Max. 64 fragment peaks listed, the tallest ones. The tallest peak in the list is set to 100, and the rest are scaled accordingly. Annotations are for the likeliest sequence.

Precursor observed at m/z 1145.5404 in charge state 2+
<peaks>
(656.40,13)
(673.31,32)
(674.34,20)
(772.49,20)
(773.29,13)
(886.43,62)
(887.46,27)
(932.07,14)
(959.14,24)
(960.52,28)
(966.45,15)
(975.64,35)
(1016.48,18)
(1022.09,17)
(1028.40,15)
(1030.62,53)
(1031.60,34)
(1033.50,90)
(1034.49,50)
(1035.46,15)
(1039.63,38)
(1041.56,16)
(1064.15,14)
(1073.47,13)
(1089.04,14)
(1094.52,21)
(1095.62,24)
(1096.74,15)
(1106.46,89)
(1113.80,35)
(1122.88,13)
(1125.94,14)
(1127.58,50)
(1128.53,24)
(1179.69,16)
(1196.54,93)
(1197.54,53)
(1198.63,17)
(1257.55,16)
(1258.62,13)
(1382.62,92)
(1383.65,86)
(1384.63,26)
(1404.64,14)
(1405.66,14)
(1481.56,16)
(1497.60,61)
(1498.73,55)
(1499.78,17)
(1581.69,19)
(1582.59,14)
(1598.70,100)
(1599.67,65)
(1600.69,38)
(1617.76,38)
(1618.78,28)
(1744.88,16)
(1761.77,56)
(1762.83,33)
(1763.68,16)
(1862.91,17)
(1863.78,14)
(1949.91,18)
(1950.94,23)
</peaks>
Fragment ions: 673.31 (y6) | 772.49 (y7 +V) | 886.43 (y8 +N) | 1033.50 (y9 +F) | 1196.54 (y10 +Y) | 1382.62 (y11 +W) | 1497.60 (y12 +D) | 1598.70 (y13 +T) | 1761.77 (y14 +Y) | 1862.91 (y15 +T) | 932.07 (y15²⁺) | 1949.91 (y16 +S) | 975.64 (y16²⁺) | 1039.63 (y17²⁺ +Q) | 1089.04 (y18²⁺ +V) | 1094.52 (b9) | 1257.55 (b10 +Y) | 1404.64 (b11 +F) | 1617.76 (b13 +NV) | 1016.48 (y9-NH3) | 1581.69 (y13-NH3) | 966.45 (y16-H2O²⁺) | 887.46 (y8 isotope) | 1034.49 (y9 isotope) | 1197.54 (y10 isotope) | 1258.62 (b10 isotope) | 1383.65 (y11 isotope) | 1405.66 (b11 isotope) | 1498.73 (y12 isotope) | 1582.59 (y13-NH3 isotope) | 1599.67 (y13 isotope) | 1618.78 (b13 isotope) | 1762.83 (y14 isotope) | 1863.78 (y15 isotope) | 1950.94 (y16 isotope)
Peptide: IVQSTYTDWYFNVTNSSHK
Match confidence: confident, 99%
Lower-ranked matches: none
Calculated mass: 2289.0702 Da
Bonds covered: 13 of 18
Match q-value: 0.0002
Protein's organism: Ceratopteris richardii
Precursor neutral mass: 2289.066 Da

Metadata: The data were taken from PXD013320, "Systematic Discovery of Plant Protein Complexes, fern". Taxonomy: Ceratopteris richardii. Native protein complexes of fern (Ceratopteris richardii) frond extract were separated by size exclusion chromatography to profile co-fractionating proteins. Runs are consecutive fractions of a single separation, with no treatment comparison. Experimental condition: run type: fraction series; material: frond extract; extract: native extract, size exclusion chromatography. For digestion, trypsin was used. The measurements were made on Orbitrap Fusion. Fragment tolerance: 0.5 m/z.